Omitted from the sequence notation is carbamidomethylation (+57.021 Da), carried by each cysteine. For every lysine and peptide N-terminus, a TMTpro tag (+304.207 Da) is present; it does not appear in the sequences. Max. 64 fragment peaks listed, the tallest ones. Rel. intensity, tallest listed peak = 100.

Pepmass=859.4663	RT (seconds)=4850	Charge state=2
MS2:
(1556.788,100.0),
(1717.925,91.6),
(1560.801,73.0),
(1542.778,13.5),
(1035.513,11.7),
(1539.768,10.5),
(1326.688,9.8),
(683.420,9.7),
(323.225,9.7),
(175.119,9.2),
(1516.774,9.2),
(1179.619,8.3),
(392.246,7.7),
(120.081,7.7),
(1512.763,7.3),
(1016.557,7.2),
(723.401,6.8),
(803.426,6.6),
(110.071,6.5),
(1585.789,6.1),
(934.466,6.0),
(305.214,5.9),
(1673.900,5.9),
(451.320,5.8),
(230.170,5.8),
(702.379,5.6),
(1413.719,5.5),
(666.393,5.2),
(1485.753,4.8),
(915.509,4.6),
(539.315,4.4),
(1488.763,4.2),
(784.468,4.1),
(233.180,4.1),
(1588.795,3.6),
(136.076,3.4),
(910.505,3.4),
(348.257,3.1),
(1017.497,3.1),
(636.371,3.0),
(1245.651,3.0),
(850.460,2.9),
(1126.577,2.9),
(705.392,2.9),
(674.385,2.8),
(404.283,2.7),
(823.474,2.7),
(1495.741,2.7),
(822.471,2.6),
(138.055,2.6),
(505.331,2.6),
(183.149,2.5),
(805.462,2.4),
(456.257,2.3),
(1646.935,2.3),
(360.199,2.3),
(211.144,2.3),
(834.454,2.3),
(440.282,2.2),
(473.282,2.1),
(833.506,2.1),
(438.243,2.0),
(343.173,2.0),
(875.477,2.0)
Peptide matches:
* SFYTMTPLLGQR 99%
Formula: C72[13C]7H125N17[15N]2O21S
Calculated mass: 1716.9194 Da
Error: -0.8 ppm
Bonds covered: 9 of 11
Protein's organism: Rattus norvegicus
Precursor neutral mass: 1716.918 Da
Peak annotations:
immonium F	120.081
immonium Y	136.076
y1	175.119
whole tag	305.214
y3-NH3	343.173
y3	360.199
b1	392.246
y4-NH3	456.257
y4	473.282
b2	539.315
y6-NH3	666.393
a3	674.385
y6	683.420
b3	702.379
y7	784.468
b4	803.426
p-H2O++	850.460
y8	915.509
b5	934.466
y9	1016.557
b6-H2O	1017.497
b6	1035.513
y10	1179.619
b8	1245.651
y11	1326.688
p	1717.925

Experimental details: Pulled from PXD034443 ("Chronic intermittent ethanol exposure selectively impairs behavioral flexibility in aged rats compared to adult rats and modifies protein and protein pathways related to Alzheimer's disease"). Species sampled: Rattus norvegicus. Sample details: material: hippocampus; time: aged (70 weeks old at start); tmt mix: ethanol gavage and water gavage rats; fraction: 19. The peptides result from digestion with trypsin. The mass spectrometer was Q Exactive HF.